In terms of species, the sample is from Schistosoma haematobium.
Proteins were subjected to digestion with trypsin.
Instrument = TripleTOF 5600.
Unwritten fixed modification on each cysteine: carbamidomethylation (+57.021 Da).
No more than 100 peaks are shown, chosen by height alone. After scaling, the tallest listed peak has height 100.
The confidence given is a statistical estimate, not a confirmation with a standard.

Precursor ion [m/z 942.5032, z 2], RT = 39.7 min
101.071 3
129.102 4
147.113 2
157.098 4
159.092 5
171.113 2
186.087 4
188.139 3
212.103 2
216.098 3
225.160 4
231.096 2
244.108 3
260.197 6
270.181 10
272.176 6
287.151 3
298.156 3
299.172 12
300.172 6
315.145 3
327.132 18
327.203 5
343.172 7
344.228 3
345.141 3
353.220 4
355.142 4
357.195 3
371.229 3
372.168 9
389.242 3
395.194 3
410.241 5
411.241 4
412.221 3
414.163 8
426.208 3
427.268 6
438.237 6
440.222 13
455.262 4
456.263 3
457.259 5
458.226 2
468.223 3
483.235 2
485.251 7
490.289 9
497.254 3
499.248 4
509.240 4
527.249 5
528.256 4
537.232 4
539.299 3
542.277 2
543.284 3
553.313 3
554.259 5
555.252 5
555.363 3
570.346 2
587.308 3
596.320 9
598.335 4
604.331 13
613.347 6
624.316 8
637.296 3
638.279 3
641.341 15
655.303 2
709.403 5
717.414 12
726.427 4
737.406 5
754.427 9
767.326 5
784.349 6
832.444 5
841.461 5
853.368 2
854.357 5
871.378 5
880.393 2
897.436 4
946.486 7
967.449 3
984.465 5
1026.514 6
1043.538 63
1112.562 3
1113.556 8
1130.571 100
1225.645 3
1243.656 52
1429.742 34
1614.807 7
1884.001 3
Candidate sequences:
1. GVLGQWISPNDLNTEIK - firm
PTMs: none
Molecular formula: C84H134N22O27
Calculated mass: 1882.9789 Da
Error: +6.9 ppm
Backbone bonds with an ion: 15 of 16
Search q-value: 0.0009
From protein: phosphoenolpyruvate carboxykinase (GTP) (PCK1, A0A095BVS7)
Protein positions: 113-129
Neutral mass: 1882.992 Da
Order taken from the database: G1-V2
Annotation:
mz,ion
147.113,y1
260.197,y2
389.242,y3
490.289,y4
604.331,y5
717.414,y6
832.444,y7
946.486,y8
1043.538,y9
1130.571,y10
1243.656,y11
1429.742,y12
1614.807,y14
157.098,b2
270.181,b3
327.203,b4
455.262,b5
641.341,b6
754.427,b7
841.461,b8
371.229,y3-H2O
587.308,y5-NH3
1026.514,y9-NH3
1112.562,y10-H2O
1113.556,y10-NH3
1225.645,y11-H2O
438.237,b5-NH3
624.316,b6-NH3
737.406,b7-NH3
129.102,a2
427.268,a5
613.347,a6
726.427,a7
1884.001,precursor
171.113,internal LG
186.087,internal GQ
212.103,internal PN
216.098,internal NT
231.096,internal TE
272.176,internal WI-CO
287.151,internal QW-CO
299.172,internal LGQ
300.172,internal WI
315.145,internal QW
327.132,internal PND
345.141,internal NTE
372.168,internal GQW
412.221,internal ISPN
414.163,internal SPND
458.226,internal LNTE
485.251,internal LGQW
554.259,internal PNDLN
655.303,internal PNDLNT
101.071,immonium Q
159.092,immonium W
456.263,b5 13C